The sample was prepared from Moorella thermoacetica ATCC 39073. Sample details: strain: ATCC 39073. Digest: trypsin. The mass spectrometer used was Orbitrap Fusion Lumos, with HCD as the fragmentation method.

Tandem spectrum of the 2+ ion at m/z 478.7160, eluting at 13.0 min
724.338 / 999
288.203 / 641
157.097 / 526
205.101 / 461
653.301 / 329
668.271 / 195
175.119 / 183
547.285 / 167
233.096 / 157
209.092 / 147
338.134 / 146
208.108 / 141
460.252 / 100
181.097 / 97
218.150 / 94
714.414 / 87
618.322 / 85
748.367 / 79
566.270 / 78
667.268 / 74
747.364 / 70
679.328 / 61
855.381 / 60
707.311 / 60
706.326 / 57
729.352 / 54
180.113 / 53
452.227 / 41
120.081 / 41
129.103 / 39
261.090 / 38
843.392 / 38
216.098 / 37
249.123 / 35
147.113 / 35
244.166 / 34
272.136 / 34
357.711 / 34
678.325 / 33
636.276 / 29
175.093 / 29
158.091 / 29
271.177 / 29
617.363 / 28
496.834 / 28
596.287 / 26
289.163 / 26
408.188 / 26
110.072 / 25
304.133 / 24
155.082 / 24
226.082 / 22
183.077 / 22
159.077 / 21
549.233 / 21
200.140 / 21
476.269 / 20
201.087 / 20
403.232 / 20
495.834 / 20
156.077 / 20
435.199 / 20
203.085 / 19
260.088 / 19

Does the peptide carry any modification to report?
No, none.

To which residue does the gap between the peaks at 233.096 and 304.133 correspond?
The gap amounts to 71.037; the matching residue is alanine (A) at residue mass 71.037.

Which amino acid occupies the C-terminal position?
R, arginine.

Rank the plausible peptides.
TMASNYNR
Reliability: 99%

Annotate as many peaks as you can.
175.119 = y1 +R | 289.163 = y2 +N | 452.227 = y3 +Y | 566.270 = y4 +N | 653.301 = y5 +S | 724.338 = y6 +A | 855.381 = y7 +M | 233.096 = b2 +TM | 304.133 = b3 +A | 668.271 = b6 +SNY | 158.091 = y1-NH3 | 272.136 = y2-NH3 | 435.199 = y3-NH3 | 636.276 = y5-NH3 | 706.326 = y6-H2O | 707.311 = y6-NH3 | 205.101 = a2 | 159.077 = int AS | 203.085 = int MA

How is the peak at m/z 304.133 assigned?
m/z 304.133 is assigned as b3, that is, the first 3 residues (TMA), charge 1+.

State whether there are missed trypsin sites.
Count: 0.

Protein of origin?
Diaminopimelate decarboxylase (lysA, Q2RIR2), residues 387 to 394 (other genes whose proteins hold it: 1).

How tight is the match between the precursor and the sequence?
The error is -0.7 ppm, given a calculated m/z of 478.7164.